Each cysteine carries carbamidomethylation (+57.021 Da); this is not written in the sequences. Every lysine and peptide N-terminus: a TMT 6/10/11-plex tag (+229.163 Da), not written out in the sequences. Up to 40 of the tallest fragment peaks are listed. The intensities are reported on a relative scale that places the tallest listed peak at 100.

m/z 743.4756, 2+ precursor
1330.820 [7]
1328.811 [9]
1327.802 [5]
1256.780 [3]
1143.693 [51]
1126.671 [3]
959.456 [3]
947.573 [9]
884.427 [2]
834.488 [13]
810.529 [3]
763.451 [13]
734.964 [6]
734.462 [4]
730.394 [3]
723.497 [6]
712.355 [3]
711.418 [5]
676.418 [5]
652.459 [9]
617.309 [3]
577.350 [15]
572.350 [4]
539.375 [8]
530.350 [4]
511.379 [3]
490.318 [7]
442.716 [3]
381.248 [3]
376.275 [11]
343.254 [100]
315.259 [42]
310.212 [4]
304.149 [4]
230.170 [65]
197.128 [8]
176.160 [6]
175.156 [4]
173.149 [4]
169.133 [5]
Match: LPVIASVSNK 0.99
Chemical formula: C62[13C]8H122N14[15N]2O18; Monoisotopic mass: 1484.9332 Da; Precursor error: +2.3 ppm; Intensity explained: 85%; Bonds covered: 8 of 9; Measured neutral mass: 1484.937 Da
Peak labels:
1330.820 [7] (?)
1328.811 [9] (?)
1327.802 [5] (?)
1256.780 [3] (?)
1143.693 [51] (y9)
1126.671 [3] (y9-NH3)
959.456 [3] (?)
947.573 [9] (y7)
884.427 [2] (?)
834.488 [13] (y6)
810.529 [3] (b6)
763.451 [13] (y5)
734.964 [6] (precursor-NH3++)
734.462 [4] (precursor-H2O++)
730.394 [3] (?)
723.497 [6] (b5)
712.355 [3] (?)
711.418 [5] (?)
676.418 [5] (y4)
652.459 [9] (b4)
617.309 [3] (?)
577.350 [15] (y3)
572.350 [4] (y9++)
539.375 [8] (b3)
530.350 [4] (?)
511.379 [3] (a3)
490.318 [7] (y2)
442.716 [3] (?)
381.248 [3] (int(PVIA))
376.275 [11] (y1)
343.254 [100] (b1)
315.259 [42] (a1)
310.212 [4] (int(PVI))
304.149 [4] (?)
230.170 [65] (tag ion)
197.128 [8] (int(PV))
176.160 [6] (?)
175.156 [4] (?)
173.149 [4] (?)
169.133 [5] (int(PV-CO))

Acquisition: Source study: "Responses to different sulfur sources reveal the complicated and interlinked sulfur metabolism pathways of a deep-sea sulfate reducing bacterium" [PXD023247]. The sample derives from Oceanidesulfovibrio marinus. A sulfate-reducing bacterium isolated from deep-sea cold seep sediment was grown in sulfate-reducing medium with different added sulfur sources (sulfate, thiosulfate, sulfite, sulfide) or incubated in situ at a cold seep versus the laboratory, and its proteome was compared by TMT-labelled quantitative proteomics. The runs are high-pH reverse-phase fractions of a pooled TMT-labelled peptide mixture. Recorded for this sample: run type: fraction series; strain: CS1; material: cells. The sample was digested using trypsin. Fragmentation by HCD; spectra measured on Q Exactive Plus.